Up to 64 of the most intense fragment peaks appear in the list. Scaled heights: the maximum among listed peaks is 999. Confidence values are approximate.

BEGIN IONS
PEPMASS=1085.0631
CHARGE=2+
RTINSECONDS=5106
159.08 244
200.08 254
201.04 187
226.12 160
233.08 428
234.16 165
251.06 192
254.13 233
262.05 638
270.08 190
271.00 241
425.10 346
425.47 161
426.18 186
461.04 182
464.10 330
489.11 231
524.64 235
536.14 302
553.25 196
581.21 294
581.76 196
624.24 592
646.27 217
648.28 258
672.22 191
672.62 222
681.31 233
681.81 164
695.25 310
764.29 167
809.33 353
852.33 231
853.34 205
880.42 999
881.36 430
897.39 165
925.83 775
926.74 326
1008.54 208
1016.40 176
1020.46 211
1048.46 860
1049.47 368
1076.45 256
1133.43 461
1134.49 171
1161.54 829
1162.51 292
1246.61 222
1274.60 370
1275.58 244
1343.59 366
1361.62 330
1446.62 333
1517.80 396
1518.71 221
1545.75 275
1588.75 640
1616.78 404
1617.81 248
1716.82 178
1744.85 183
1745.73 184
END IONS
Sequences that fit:
1. RNPFMYAPAILSLAAQYDK, probability 99%
Modifications: none; Elemental formula: C100H153N25O27S; Mass error: +1.3 ppm; Share of listed intensity explained: 57%; Bonds covered: 13 of 18; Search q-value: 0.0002; Neutral mass: 2168.112 Da
Labelled peaks: 880.42 [b7], 1048.46 [b9], 1161.54 [b10], 262.05 [y2], 624.24 [y5], 881.36 [b7+i], 1616.78 [b15], 1274.60 [b11], 1049.47 [b9+i], 1343.59 [b12-18], 809.33 [b6], 425.10 [y3], 1361.62 [b12], 695.25 [y6], 536.14 [y4-17], 581.21 [b10^2], 1162.51 [b10+i], 1545.75 [b14], 1617.81 [b15+i], 1275.58 [b11+i], 271.00 [b2], 681.31 [b12^2 or y13^2], 254.13 [b2-17], 852.33 [a7], 1246.61 [a11], 646.27 [b5], 1020.46 [a9], 1008.54 [y9], 553.25 [y4], 1745.73 [b16+i], 1744.85 [b16], 1716.82 [a16]

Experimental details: Proteolysis was carried out with trypsin. The fragments were produced by HCD. The fragment scans are low resolution (about ±0.5 m/z).